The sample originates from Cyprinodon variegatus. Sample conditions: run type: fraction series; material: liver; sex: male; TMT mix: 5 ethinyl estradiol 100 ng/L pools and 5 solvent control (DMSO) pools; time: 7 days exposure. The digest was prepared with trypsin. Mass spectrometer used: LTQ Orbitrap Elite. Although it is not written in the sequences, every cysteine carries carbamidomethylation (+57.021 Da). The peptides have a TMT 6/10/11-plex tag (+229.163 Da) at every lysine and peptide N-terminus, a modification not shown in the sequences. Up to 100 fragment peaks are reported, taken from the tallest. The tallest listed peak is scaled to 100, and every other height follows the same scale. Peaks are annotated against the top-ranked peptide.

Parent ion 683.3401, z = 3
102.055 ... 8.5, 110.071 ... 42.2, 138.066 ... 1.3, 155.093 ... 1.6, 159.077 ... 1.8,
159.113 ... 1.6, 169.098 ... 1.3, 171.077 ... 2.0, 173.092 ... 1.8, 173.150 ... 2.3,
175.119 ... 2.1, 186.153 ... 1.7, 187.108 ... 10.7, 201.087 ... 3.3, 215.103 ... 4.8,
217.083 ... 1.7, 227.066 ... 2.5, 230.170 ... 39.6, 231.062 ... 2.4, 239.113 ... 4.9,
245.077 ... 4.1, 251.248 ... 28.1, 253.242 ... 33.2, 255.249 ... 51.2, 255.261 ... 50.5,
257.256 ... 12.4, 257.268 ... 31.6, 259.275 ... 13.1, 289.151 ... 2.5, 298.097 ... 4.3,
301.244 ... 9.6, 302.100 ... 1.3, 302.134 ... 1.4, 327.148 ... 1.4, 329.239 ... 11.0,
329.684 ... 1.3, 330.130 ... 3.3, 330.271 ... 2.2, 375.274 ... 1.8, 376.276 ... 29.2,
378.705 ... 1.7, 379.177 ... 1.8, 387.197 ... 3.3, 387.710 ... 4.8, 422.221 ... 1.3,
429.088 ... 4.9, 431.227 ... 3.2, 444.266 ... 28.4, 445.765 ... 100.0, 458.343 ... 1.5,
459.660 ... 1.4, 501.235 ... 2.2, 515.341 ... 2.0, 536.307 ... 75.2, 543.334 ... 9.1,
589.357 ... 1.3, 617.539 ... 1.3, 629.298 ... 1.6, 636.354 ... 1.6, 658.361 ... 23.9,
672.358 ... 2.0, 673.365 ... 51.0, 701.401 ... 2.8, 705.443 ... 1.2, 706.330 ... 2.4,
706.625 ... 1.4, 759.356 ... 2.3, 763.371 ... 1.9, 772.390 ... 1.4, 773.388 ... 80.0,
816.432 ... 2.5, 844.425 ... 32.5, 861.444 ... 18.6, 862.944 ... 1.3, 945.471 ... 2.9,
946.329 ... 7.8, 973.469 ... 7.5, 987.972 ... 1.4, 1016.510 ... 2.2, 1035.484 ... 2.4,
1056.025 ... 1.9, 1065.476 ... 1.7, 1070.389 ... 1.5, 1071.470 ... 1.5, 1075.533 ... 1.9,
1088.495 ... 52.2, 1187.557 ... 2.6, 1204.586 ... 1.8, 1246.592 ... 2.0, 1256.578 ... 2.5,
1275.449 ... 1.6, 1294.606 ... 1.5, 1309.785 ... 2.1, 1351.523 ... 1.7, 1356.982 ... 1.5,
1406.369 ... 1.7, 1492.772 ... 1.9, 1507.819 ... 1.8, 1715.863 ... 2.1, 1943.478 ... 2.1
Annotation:
| m/z | ion |
|---|---|
| 376.276 | y1 +K |
| 536.307 | y2 +C |
| 673.365 | y3 +H |
| 387.710 | y4(2+) +T |
| 861.444 | y5 +S |
| 431.227 | y5(2+) |
| 1075.533 | y7 +DV |
| 1204.586 | y8 +E |
| 329.239 | b1 +V |
| 444.266 | b2 +D |
| 543.334 | b3 +V |
| 658.361 | b4 +D |
| 773.388 | b5 +D |
| 844.425 | b6 +A |
| 973.469 | b7 +E |
| 1088.495 | b8 +D |
| 1187.557 | b9 +V |
| 378.705 | y4-18(2+) |
| 422.221 | y5-18(2+) |
| 1256.578 | b10-18 |
| 301.244 | a1 |
| 515.341 | a3 |
| 816.432 | a6 |
| 945.471 | a7 |
| 159.113 | int VS-28 |
| 169.098 | int VS-18 |
| 173.092 | int AE-28 |
| 187.108 | int VS |
| 201.087 | int AE |
| 215.103 | int DV |
| 217.083 | int ED-28 |
| 227.066 | int ED-18 |
| 231.062 | int DD |
| 239.113 | int TH |
| 245.077 | int ED |
| 298.097 | int HC |
| 302.100 | int DDA |
| 302.134 | int DVS |
| 330.130 | int DVD |
| 102.055 | Imm-E |
| 110.071 | Imm-H |
| 230.170 | cleaved tag |
Potential peptides: {"VDVDDAEDVSTHCK": "secure"}
PTMs: only the fixed ones
Error: +2.5 ppm
Explained intensity: 59%
Bond coverage: 13 of 13
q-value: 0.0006
From protein: Thioredoxin (A0A3Q2D297)
Organism: Cyprinodon variegatus
Observed mass: 2046.998 Da
Residues whose order the peaks leave open: none